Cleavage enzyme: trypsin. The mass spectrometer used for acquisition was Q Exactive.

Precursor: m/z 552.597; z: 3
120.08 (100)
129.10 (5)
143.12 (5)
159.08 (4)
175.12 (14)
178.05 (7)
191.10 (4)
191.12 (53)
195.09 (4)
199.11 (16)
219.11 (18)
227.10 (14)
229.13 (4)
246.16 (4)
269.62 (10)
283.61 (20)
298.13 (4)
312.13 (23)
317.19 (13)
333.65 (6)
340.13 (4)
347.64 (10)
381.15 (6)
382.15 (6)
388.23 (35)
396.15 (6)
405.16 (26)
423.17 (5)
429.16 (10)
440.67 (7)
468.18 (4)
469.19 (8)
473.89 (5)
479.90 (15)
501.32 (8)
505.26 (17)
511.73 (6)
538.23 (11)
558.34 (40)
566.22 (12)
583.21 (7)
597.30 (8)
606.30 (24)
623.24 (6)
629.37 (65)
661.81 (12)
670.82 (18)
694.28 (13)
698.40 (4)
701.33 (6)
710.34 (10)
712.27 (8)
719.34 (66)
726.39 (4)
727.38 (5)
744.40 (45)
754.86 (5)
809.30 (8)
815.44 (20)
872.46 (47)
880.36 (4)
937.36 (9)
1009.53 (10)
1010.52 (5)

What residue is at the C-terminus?
Arginine, written R.

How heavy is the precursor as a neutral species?
Computed: 1654.769 Da. Method: (m/z − 1.00728) × 3.

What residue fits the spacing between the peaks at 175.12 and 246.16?
The spacing of 71.04 matches alanine (A), whose residue mass is 71.04.

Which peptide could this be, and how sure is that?
FAPESDHGAN[Deamidated]AGLAAAR
Confidence: 0.99

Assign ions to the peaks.
120.08 Imm-F; 175.12 y1; 191.12 a2; 195.09 HG internal; 199.11 PE-CO internal; 219.11 b2; 227.10 PE internal; 229.13 y2-NH3; 246.16 y2; 317.19 y3; 340.13 SDH internal; 381.15 DHGA internal; 388.23 y4; 429.16 PESD internal; 479.90 y15^3; 501.32 y5; 505.26 y11^2; 558.34 y6; 566.22 PESDH internal; 606.30 y13^2; 623.24 PESDHG internal; 629.37 y7; 661.81 y14-H2O^2; 670.82 y14^2; 710.34 y15-H2O^2; 719.34 y15^2; 727.38 y8-NH3; 744.40 y8; 754.86 y16^2; 815.44 y9; 872.46 y10; 1009.53 y11